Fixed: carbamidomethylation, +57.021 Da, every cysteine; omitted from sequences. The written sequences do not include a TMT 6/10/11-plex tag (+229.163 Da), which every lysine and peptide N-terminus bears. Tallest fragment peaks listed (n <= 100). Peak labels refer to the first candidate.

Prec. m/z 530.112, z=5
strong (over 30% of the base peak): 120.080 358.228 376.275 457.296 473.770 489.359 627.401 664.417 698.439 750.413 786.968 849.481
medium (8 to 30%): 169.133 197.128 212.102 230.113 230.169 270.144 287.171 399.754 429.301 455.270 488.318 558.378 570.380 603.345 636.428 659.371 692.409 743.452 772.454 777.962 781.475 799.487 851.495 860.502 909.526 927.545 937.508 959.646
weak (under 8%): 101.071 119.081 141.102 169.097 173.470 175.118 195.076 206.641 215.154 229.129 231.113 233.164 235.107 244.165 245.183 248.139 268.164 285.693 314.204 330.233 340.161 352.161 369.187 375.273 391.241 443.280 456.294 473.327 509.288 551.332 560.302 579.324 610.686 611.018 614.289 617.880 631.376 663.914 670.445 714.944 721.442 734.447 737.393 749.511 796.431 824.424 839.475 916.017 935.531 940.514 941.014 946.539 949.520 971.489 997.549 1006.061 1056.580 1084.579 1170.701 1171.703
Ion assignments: 376.275: y1 +K, 489.359: y2 +L, 245.183: y2^2, 636.428: y3 +F, 749.511: y4 +L, 959.646: y6 +PI, 558.378: y7^2 +R, 664.417: y9^2 +PD, 443.280: y9^3, 714.944: y10^2 +T, 743.452: y11^2 +G, 786.968: y12^2 +S, 860.502: y13^2 +F, 358.228: b1 +Q, 457.296: b2 +V, 570.380: b3 +L, 627.401: b4 +G, 698.439: b5 +A, 799.487: b6 +T, 927.545: b7 +Q, 949.520: b16^2, 1006.061: b17^2 +L, 734.447: y11-H2O^2, 777.962: y12-H2O^2, 851.495: y13-H2O^2, 916.017: y14-NH3^2, 781.475: b6-H2O, 909.526: b7-H2O, 940.514: b16-H2O^2, 941.014: b16-NH3^2, 997.549: b17-NH3^2, 330.233: a1, 429.301: a2, 670.445: a5, 212.102: int TQ-H2O, 230.113: int TQ, 235.107: int FS, 369.187: int PDR, 579.324: int PDRPI, 692.409: int PDRPIL, 101.071: immonium Q, 120.080: immonium F, 230.169: whole tag
What it could be:
#1 QVLGATQFSGTPDRPILFLK 0.99
Elemental formula: C117[13C]8H202N28[15N]2O32 | Explained intensity: 63% | Cleavages seen: 17 of 19 | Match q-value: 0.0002 | Species: Chaetomium thermophilum | Observed mass: 2645.524 Da | Residues the ladder does not order: P12-D13, P15-I16

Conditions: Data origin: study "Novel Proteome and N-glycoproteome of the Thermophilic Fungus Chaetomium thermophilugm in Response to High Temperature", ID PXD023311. The sample under study is from Thermochaetoides thermophila. Sample details: strain: CGMCC 3.17990; material: mycelium; medium: CCM medium; time: 3 days growth; temperature: 30, 50 and 55 °C mixed in one TMT set; fraction: 15. Digested with trypsin. Note that the data were acquired on Q Exactive Plus with HCD fragmentation.